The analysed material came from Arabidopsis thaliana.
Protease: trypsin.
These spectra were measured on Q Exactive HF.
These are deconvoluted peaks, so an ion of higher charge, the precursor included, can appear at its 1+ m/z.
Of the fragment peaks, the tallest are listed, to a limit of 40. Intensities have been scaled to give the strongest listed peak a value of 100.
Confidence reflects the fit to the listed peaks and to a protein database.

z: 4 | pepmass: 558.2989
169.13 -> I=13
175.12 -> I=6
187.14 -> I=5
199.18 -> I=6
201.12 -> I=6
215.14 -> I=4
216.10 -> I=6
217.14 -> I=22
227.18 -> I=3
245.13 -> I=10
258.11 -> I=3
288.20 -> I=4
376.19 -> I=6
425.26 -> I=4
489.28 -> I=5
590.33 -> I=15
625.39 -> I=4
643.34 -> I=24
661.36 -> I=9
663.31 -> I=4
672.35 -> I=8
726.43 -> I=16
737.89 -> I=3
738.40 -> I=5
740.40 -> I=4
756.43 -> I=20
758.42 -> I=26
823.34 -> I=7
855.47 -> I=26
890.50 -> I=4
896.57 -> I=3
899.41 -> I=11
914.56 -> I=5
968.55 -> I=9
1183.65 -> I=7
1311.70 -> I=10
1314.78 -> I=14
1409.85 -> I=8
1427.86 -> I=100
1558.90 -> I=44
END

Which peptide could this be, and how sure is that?
KLNATDIYGANTIETSLHLR
P(correct): 99%

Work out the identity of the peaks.
- 175.12: y1
- 288.20: y2
- 425.26: y3
- 643.34: b6
- 726.43: y6
- 737.89: y13++
- 756.43: b7
- 855.47: y7
- 968.55: y8
- 1183.65: y10
- 1311.70: y12

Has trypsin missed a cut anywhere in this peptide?
1, namely after K1.